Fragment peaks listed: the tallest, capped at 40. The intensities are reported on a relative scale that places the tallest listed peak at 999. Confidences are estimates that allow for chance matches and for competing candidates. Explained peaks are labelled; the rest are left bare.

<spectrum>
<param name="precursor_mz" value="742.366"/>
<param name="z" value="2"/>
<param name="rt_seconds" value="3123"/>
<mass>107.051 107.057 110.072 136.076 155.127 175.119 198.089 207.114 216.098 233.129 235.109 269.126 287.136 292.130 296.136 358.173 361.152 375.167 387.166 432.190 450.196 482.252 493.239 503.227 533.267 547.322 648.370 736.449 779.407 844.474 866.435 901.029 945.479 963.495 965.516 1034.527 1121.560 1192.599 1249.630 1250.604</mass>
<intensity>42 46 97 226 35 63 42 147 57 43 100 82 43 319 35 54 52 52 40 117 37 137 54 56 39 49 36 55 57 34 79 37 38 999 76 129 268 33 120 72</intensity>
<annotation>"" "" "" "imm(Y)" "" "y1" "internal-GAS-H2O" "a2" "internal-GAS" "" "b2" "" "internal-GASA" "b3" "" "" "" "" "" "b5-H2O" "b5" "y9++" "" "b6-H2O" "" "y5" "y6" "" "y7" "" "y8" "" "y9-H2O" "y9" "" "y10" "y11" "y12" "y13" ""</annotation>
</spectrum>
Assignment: AYGASAPSMTSATLR (99%)
Modified residues: none | Matched intensity: 77% | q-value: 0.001 | Protein match: Aldo-keto reductase family 7 member A3 (AKR7A3, O95154) | Location: 255-269 | Organism: Homo sapiens | Cleavage: one end was not made by the enzyme | Stretches of unproven order: A1-Y2, S11-L14

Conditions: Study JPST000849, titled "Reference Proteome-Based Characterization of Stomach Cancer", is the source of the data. The material is from Homo sapiens. Experimental condition: strain: SNU-16; material: cells; health: stomach cancer; fraction: fraction 6. Enzymatic digestion was performed using trypsin. Recorded with HCD fragmentation (instrument: Q Exactive).